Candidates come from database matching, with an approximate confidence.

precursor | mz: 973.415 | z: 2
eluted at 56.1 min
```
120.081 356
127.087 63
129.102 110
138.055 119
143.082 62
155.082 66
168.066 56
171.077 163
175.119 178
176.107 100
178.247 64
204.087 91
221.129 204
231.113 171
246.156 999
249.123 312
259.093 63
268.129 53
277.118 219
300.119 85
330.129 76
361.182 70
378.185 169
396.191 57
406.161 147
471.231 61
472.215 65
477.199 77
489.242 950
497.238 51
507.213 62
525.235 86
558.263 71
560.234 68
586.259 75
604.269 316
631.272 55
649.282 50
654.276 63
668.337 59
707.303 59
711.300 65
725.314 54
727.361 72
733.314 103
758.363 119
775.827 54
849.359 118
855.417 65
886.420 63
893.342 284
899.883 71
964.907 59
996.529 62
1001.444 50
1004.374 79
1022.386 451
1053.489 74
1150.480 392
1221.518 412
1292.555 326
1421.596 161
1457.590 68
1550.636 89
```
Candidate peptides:
1. FTFEEAAKEC(+57.02)EN(+0.98)QDAR | confident
Modified residues: carbamidomethylation on C10 and deamidation on N12; Molecular formula: C81H120N22O32S; Explained intensity: 81%; Bonds covered: 15 of 15; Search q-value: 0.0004
Matched peaks: 120.08 = immonium F | 143.08 = int. AA | 175.12 = y1 | 221.13 = a2 | 231.11 = b2-H2O | 246.16 = y2 | 249.12 = b2 | 259.09 = int. EE | 277.12 = int. FE | 330.13 = int. EEA | 361.18 = y3 | 378.19 = b3-H2O | 396.19 = b3 | 406.16 = int. FEE | 471.23 = y4-H2O | 472.22 = y4-NH3 | 477.20 = int. FEEA | 489.24 = y4 | 497.24 = a4 | 525.24 = b4 | 586.26 = y5-H2O | 604.27 = y5 | 654.28 = b5 | 707.30 = b6-H2O | 711.30 = y12++ | 725.31 = b6 | 733.31 = y6 | 775.83 = y13++ | 849.36 = y14++ | 893.34 = y7 | 899.88 = y15++ | 964.91 = p-NH3++ | 1004.37 = y8-H2O | 1022.39 = y8 | 1053.49 = b9 | 1150.48 = y9 | 1221.52 = y10 | 1292.56 = y11 | 1421.60 = y12 | 1457.59 = b12 | 1550.64 = y13

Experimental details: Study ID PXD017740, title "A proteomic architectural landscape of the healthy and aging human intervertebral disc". Material from Homo sapiens was analysed. Sample conditions: material: intervertebral disc; extract: 4M guanidine hydrochloride extract, tryptic peptides; fraction: high pH reversed-phase fraction 2. Protease: trypsin. Tandem mass spectra were obtained on Orbitrap Fusion Lumos by means of HCD fragmentation.